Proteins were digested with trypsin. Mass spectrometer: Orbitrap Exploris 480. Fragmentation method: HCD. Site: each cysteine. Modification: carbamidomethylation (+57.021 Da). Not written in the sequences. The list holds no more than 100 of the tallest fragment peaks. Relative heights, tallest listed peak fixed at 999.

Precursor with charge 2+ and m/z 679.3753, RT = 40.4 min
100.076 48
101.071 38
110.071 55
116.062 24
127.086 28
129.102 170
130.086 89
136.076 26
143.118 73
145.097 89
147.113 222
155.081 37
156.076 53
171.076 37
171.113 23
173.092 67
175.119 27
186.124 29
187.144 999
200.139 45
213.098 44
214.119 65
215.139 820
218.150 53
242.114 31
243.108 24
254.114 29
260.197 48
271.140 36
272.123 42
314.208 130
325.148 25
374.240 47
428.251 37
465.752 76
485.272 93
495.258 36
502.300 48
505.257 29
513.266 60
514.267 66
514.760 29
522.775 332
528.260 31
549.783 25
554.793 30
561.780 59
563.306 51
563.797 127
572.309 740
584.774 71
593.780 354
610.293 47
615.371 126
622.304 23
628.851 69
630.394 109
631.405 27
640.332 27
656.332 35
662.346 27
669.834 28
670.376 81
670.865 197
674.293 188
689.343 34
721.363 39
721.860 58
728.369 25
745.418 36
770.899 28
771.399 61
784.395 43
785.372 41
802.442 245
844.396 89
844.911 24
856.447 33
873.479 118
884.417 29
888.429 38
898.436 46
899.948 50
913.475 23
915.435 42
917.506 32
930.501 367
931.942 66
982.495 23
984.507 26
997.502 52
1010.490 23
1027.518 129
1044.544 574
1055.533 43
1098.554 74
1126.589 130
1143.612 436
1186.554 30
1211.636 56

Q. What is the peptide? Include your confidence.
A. TIVNGAGDKQNIK
Confidence: 99%
Alternative assignments: none in contention

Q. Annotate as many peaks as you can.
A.
101.07: Imm-Q
129.10: y1-H2O
130.09: y1-NH3
147.11: y1
186.12: internal VN-CO
187.14: a2
214.12: internal VN
215.14: b2
243.11: internal QN
260.20: y2
271.14: internal VNG
314.21: b3
374.24: y3
428.25: b4
465.75: y9(2+)
485.27: b5
502.30: y4
514.27: y10-NH3(2+)
522.78: y10(2+)
549.78: b11(2+)
563.31: y11-H2O(2+)
563.80: y11-NH3(2+)
572.31: y11(2+)
628.85: y12(2+)
630.39: y5
670.38: precursor-H2O(2+)
670.87: precursor-NH3(2+)
745.42: y6
802.44: y7
856.45: b9
873.48: y8
913.48: y9-NH3
930.50: y9
984.51: b10
1027.52: y10-NH3
1044.54: y10
1098.55: b11
1126.59: y11-NH3
1143.61: y11
1211.64: b12

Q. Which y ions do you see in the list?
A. y1, y2, y3, y4, y5, y6, y7, y8, y9, y10, y11 and y12.

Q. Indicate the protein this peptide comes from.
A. Chaperonin GroEL (groL, A0A139LU47, Bacteroides intestinalis), residues 331 to 343.